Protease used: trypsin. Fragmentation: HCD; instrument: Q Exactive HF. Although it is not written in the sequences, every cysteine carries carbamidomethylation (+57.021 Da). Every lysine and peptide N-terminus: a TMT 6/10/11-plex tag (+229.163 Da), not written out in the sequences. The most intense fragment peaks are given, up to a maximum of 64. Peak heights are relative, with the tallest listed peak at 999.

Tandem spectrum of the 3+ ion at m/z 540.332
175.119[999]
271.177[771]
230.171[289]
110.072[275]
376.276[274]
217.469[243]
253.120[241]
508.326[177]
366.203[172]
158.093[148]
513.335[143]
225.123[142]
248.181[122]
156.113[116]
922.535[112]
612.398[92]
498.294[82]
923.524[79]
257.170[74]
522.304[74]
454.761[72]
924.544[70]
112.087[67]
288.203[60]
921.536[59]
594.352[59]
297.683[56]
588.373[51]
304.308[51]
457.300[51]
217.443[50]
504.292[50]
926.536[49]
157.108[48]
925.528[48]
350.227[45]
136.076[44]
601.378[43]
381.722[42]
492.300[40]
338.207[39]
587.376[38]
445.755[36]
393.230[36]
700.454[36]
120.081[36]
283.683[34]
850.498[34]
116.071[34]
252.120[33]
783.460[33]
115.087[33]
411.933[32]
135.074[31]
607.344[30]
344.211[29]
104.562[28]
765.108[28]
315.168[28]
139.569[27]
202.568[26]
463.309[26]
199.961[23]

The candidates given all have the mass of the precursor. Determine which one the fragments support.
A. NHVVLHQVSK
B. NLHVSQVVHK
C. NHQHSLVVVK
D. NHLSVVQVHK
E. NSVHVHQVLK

NLHVSQVVHK, option B. Matched b and y ion counts: 3 for A, 10 for B, 2 for C, 8 for D and 2 for E.

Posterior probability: 99%
Peak identities:
| m/z | ion |
|---|---|
| 110.072 | H immonium |
| 230.171 | whole tag |
| 257.170 | y2++ |
| 297.683 | b3++ |
| 315.168 | internal VSQ |
| 338.207 | b4-H2O++ |
| 344.211 | b1 |
| 376.276 | y1 |
| 381.722 | b5-H2O++ |
| 445.755 | b6-H2O++ |
| 454.761 | b6++ |
| 457.300 | b2 |
| 504.292 | b7++ |
| 513.335 | y2 |
| 594.352 | b3 |
| 612.398 | y3 |